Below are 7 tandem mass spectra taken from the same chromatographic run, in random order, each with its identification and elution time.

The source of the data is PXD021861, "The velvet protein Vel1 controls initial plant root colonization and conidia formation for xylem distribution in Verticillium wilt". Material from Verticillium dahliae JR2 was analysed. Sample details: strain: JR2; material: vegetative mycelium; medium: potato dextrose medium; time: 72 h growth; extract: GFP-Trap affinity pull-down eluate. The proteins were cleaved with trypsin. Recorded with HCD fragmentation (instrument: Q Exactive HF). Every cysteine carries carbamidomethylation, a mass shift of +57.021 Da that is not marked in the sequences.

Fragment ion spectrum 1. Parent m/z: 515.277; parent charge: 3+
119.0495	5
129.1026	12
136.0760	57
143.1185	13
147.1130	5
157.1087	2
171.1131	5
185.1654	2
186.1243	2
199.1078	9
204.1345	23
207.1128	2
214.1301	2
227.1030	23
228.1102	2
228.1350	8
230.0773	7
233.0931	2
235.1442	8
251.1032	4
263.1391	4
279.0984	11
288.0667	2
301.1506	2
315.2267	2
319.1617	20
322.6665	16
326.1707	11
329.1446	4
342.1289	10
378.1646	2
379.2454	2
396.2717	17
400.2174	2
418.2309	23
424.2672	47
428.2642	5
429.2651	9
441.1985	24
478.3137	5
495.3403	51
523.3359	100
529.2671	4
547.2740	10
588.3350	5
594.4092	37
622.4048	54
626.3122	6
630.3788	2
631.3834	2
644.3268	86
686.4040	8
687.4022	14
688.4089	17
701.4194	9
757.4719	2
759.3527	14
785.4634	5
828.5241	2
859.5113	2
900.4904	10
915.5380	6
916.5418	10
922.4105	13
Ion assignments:
ion	m/z
y1	147.1130
y2	204.1345
y3	319.1617
y4	418.2309
y5	547.2740
y6	644.3268
y6(2+)	322.6665
y7	759.3527
y8	922.4105
b2	214.1301
b4	424.2672
b5	523.3359
b6	622.4048
b7	785.4634
b8	900.4904
y1-H2O	129.1026
y2-H2O	186.1243
y3-H2O	301.1506
y4-H2O	400.2174
y5-H2O	529.2671
y6-H2O	626.3122
a4	396.2717
a5	495.3403
a6	594.4092
a7	757.4719
internal PE-CO	199.1078
internal PE	227.1030
internal VY-CO	235.1442
internal YD-CO	251.1032
internal VY	263.1391
internal YD	279.0984
internal PEV	326.1707
internal DPE	342.1289
internal VYD	378.1646
internal DPEV	441.1985
Y immonium	136.0760
Interpretation: RGPLVVYDPEVDGK, probability 99%
Recorded at 28.6 min

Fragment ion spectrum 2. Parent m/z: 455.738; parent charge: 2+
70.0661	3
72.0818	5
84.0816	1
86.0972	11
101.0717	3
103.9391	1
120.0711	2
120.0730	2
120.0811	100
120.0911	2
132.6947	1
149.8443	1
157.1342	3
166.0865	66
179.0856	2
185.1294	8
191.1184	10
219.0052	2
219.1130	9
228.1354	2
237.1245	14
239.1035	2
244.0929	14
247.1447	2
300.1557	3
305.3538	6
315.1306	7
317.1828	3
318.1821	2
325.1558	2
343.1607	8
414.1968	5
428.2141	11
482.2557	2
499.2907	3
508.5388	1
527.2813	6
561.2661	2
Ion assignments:
ion	m/z
y1	166.0865
y2	237.1245
b2	185.1294
b3	300.1557
b4	428.2141
b5	527.2813
y2-H2O	219.1130
a2	157.1342
a5	499.2907
internal QV	228.1354
internal DQ	244.0929
internal VF	247.1447
internal ADQ	315.1306
internal VFA	318.1821
internal DQV	343.1607
internal ADQV	414.1968
V immonium	72.0818
L/I immonium	86.0972
Q immonium	101.0717
F immonium	120.0811
Interpretation: LADQVFAF, probability 99%
Recorded at 66.5 min

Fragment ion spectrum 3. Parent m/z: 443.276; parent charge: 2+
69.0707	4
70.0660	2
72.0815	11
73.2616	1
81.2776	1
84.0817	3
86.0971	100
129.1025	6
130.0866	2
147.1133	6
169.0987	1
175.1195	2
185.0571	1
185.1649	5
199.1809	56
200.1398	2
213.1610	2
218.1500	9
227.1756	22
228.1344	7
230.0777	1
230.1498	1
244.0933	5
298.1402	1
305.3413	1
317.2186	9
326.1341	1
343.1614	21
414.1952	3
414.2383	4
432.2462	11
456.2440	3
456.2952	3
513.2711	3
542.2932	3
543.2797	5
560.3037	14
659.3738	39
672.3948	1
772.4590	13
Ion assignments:
ion	m/z
y1	147.1133
y2	218.1500
y3	317.2186
y4	432.2462
y5	560.3037
y6	659.3738
y7	772.4590
b2	227.1756
y1-H2O	129.1025
y1-NH3	130.0866
y2-H2O	200.1398
y4-H2O	414.2383
y5-H2O	542.2932
y5-NH3	543.2797
a2	199.1809
internal LV-CO	185.1649
internal LV	213.1610
internal VQ	228.1344
internal QD	244.0933
internal VQD	343.1614
internal LVQD	456.2440
V immonium	72.0815
K-NH3 immonium	84.0817
L/I immonium	86.0971
Interpretation: ILVQDVAK, probability 99%
Recorded at 21.9 min

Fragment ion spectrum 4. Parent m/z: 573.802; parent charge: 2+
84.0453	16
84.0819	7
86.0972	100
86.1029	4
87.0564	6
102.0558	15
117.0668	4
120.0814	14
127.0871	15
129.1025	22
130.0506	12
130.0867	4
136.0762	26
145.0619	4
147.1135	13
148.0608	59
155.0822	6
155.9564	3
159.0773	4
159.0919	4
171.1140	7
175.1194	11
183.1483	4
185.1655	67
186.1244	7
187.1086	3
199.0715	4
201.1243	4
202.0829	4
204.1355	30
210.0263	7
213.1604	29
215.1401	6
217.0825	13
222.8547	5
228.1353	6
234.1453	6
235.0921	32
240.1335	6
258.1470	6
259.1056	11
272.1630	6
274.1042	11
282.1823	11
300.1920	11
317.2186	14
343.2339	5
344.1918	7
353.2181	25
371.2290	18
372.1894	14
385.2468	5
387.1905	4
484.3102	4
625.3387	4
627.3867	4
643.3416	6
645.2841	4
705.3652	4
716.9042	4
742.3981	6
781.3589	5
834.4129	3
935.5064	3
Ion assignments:
ion	m/z
y1	148.0608
y2	235.0921
b2	213.1604
b3	300.1920
b4	371.2290
b5	484.3102
b8	742.3981
y1-H2O	130.0506
y2-H2O	217.0825
y3-H2O	274.1042
y4-H2O	387.1905
y7-H2O	645.2841
b3-H2O	282.1823
b4-H2O	353.2181
a2	185.1655
a4	343.2339
internal GS-CO	117.0668
internal GS	145.0619
internal SA	159.0773
internal IG	171.1140
internal VS	187.1086
internal SN	202.0829
internal NL	228.1353
internal VSA-H2O	240.1335
internal VSA	258.1470
internal GSN	259.1056
internal SAI	272.1630
internal IGSN	372.1894
E-H2O immonium	84.0453
L/I immonium	86.0972
N immonium	87.0564
E immonium	102.0558
Interpretation: IVSAIGSNLGSE, probability 90%
Recorded at 39.2 min

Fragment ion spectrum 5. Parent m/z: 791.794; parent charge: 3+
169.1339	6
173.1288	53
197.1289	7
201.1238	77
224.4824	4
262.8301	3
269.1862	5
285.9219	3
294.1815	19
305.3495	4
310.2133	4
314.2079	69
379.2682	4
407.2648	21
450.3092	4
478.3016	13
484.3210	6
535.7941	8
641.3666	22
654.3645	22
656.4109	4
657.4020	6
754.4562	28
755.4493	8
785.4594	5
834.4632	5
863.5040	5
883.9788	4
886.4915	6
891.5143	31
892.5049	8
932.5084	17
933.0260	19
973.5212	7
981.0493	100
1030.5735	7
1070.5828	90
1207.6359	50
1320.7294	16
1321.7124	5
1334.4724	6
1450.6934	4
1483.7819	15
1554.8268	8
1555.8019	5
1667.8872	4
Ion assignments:
ion	m/z
y4	484.3210
y6	656.4109
y7	785.4594
y8	886.4915
y9	973.5212
y10	1070.5828
y10(2+)	535.7941
y11	1207.6359
y12	1320.7294
y13	1483.7819
y14	1554.8268
y15	1667.8872
y15(2+)	834.4632
y16(2+)	883.9788
y17(2+)	932.5084
y18(2+)	981.0493
y19(2+)	1030.5735
b2	201.1238
b3	314.2079
a2	173.1288
internal VP-CO	169.1339
internal VP	197.1289
internal VPP	294.1815
internal IVP	310.2133
internal IVPP	407.2648
internal PPVLA	478.3016
internal PPVLAY	641.3666
Interpretation: SLIVPPVLAYIHPSTETAPLVR, probability 99%
Recorded at 68.6 min

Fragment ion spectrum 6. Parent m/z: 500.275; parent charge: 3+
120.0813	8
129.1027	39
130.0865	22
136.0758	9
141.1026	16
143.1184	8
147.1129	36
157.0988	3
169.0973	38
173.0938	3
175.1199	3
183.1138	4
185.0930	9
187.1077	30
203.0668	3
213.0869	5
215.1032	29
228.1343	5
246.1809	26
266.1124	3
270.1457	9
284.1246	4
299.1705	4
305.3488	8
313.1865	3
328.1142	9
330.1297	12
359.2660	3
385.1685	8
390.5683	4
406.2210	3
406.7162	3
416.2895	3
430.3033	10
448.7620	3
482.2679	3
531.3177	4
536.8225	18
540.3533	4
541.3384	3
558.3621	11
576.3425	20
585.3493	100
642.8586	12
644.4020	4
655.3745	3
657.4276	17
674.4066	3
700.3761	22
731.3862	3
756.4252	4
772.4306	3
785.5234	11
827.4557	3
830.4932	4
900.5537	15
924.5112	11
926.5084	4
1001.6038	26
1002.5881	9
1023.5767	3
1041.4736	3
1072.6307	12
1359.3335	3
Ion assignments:
ion	m/z
y1	147.1129
y2	246.1809
y3	359.2660
y4	430.3033
y5	558.3621
y6	657.4276
y7	785.5234
y8	900.5537
y9	1001.6038
y10	1072.6307
y10(2+)	536.8225
y11(2+)	585.3493
y11(3+)	390.5683
y12(2+)	642.8586
y13(2+)	700.3761
b2	215.1032
b3	330.1297
y1-H2O	129.1027
y1-NH3	130.0865
y5-NH3	541.3384
y11-H2O(2+)	576.3425
a2	187.1077
internal PA-CO	141.1026
internal PA	169.0973
internal AT	173.0938
internal DP-CO	185.0930
internal DP	213.0869
internal VQ	228.1343
internal PAT	270.1457
internal DPA	284.1246
internal VQA	299.1705
internal QAL	313.1865
internal DDP	328.1142
Interpretation: VDDPATDKVQALVK, probability 99%
Recorded at 27.9 min

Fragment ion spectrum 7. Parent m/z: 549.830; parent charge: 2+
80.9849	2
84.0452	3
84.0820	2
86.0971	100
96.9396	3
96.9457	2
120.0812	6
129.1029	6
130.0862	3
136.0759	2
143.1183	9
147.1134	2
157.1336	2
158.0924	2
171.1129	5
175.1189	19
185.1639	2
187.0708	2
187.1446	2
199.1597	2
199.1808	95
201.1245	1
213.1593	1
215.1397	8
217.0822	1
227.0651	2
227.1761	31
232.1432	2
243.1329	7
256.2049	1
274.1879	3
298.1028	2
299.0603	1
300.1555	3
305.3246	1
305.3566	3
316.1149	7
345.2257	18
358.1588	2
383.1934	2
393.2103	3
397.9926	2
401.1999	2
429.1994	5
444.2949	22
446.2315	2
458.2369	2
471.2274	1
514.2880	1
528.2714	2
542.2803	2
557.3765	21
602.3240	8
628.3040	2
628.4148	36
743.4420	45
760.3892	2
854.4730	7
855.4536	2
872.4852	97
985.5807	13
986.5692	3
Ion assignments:
ion	m/z
y1	175.1189
y2	274.1879
y3	345.2257
y4	444.2949
y5	557.3765
y6	628.4148
y7	743.4420
y8	872.4852
y9	985.5807
b2	227.1761
b5	542.2803
y1-NH3	158.0924
y8-H2O	854.4730
y8-NH3	855.4536
a2	199.1808
a5	514.2880
internal VA-CO	143.1183
internal VA	171.1129
internal LV-CO	185.1639
internal DA	187.0708
internal LV	213.1593
internal LE-CO	215.1397
internal LE	243.1329
internal EDA-H2O	298.1028
internal DAL	300.1555
internal EDA	316.1149
internal LED	358.1588
internal LEDA	429.1994
E-H2O immonium	84.0452
L/I immonium	86.0971
Interpretation: LLEDALVAVR, probability 99%
Recorded at 46.4 min